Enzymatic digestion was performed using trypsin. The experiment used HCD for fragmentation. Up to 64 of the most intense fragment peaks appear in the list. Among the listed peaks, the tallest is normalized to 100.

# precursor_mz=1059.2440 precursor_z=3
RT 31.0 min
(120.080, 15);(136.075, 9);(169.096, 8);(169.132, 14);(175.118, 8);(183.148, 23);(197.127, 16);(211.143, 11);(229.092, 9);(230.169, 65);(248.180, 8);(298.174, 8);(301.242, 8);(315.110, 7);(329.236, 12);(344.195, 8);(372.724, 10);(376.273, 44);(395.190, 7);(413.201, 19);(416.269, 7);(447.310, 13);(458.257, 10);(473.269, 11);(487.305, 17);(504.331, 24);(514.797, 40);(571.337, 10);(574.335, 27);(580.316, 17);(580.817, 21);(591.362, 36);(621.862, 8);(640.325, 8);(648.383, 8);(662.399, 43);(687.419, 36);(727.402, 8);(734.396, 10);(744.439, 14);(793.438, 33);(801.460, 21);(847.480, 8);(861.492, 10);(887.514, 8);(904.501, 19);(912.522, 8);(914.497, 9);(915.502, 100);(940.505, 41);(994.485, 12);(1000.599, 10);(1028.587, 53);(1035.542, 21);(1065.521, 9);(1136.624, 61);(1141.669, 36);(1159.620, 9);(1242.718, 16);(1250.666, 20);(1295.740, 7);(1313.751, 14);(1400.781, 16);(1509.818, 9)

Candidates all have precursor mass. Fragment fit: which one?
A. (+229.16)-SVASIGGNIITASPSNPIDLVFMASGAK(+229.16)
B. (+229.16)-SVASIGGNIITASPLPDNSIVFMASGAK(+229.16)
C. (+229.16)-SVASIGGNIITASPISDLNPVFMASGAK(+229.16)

C, which is (+229.16)-SVASIGGNIITASPISDLNPVFMASGAK(+229.16). In terms of matched b and y ions, the counts are 19 for A, 19 for B and 21 for C.

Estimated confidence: 99%
Ion assignments:
mz,ion
376.273,y1+
447.310,y2+
504.331,y3+
591.362,y4+
662.399,y5+
793.438,y6+
940.505,y7+
1136.624,y9+
1250.666,y10+
416.269,b2+
487.305,b3+
574.335,b4+
687.419,b5+
744.439,b6+
801.460,b7+
915.502,b8+
1028.587,b9+
1141.669,b10+
1242.718,b11+
1313.751,b12+
1400.781,b13+
1295.740,b12-H2O+
887.514,a8+
169.132,internal-PV-CO
183.148,internal-PI-CO
197.127,internal-PV
211.143,internal-PI
229.092,internal-GGN
298.174,internal-SPI
344.195,internal-PVF
413.201,internal-PISD
640.325,internal-PISDLN
120.080,imm. F
230.169,cleaved tag